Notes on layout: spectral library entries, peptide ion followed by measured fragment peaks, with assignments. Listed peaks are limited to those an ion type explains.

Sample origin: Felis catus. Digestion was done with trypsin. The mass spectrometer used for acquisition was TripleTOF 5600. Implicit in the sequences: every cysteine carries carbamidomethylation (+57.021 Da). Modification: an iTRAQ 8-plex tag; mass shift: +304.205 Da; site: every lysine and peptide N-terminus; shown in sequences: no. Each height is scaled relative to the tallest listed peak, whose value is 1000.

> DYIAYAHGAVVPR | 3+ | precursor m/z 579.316
110.071   512 imm H
136.076   525 imm Y
175.118   145 y(1)
195.087   108 internal-HG
209.102   46 internal-AH
228.134   172 internal-GAV
255.143   266 y(2)-NH3
266.126   145 internal-AHG
272.172   195 y(2)
305.214   64 intact tag
365.193   159 internal-HGAV
371.242   52 y(3)
420.237   828 b(1)
470.305   86 y(4)
541.350   135 y(5)
555.307   244 a(2)
583.305   699 b(2)
598.372   1000 y(6)
668.384   118 a(3)
696.392   429 b(3)
735.426   111 y(7)
767.419   515 b(4)
806.460   104 y(8)
902.486   69 a(5)
930.490   93 b(5)
969.523   86 y(9)
1001.514   69 b(6)
1040.556   85 y(10)
1138.579   45 b(7)
Probability correct: 0.99

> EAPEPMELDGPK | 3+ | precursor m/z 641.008
358.144   145 internal-EPM
406.254   60 a(1)
434.250   1000 b(1)
451.316   739 y(1)
505.294   392 b(2)
548.372   129 y(2)
605.395   252 y(3)
703.389   123 y(4)-NH3
720.429   51 y(4)
731.390   464 b(4)
833.503   50 y(5)
1088.510   49 b(7)
Probability correct: 0.99

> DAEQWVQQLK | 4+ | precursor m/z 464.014
159.090   812 imm W
305.210   129 intact tag
420.238   1000 b(1)
451.317   649 y(1)
491.274   426 b(2)
564.396   140 y(2)
592.320   76 a(3)
620.318   333 b(3)
692.459   43 y(3)
748.382   222 b(4)
934.451   66 b(5)
Probability correct: 0.99

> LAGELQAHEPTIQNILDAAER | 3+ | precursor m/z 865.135
110.070   1000 imm H
175.118   288 y(1)
209.101   202 internal-AH
418.295   244 b(1)
440.252   167 internal-PTIQ
446.238   913 y(4)
489.325   302 b(2)
554.301   202 b(8)-NH3^2
561.265   242 y(5)
674.351   202 y(6)
675.394   574 b(4)
788.478   303 b(5)
901.485   490 y(8)
916.552   424 b(6)
959.586   141 a(7)
987.564   676 b(7)
1012.517   161 y(9)-NH3
1029.541   343 y(9)
1124.638   282 b(8)
1253.667   299 b(9)
1340.739   655 y(12)
1469.732   434 y(13)
2158.111   141 y(20)-H2O
Probability correct: 0.99

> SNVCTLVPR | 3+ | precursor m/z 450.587
112.086   42 imm R-NH3
133.043   205 imm C(cam)
158.093   124 y(1)-NH3
175.118   355 y(1)
187.143   132 internal-TL-CO
215.139   124 internal-TL
234.090   74 internal-CT-CO
244.077   124 internal-CT-H2O
255.146   505 y(2)-NH3
262.086   104 internal-CT
272.172   496 y(2)
305.211   353 intact tag
354.219   47 y(3)-NH3
357.157   138 internal-CTL-H2O
371.241   239 y(3)
375.173   94 internal-CTL
478.295   152 a(2)
484.326   260 y(4)
488.276   195 b(2)-H2O
489.260   66 b(2)-NH3
506.286   1000 b(2)
585.375   517 y(5)
605.357   100 b(3)
745.413   225 y(6)
Probability correct: 0.99

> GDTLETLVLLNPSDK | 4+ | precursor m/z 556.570
362.236   190 b(1)
451.320   668 y(1)
477.261   1000 b(2)
560.291   453 b(3)-H2O
566.350   351 y(2)
578.308   832 b(3)
653.381   256 y(3)
750.427   194 y(4)
820.437   372 b(5)
864.480   134 y(5)
903.462   324 b(6)-H2O
921.475   195 b(6)
Probability correct: 0.99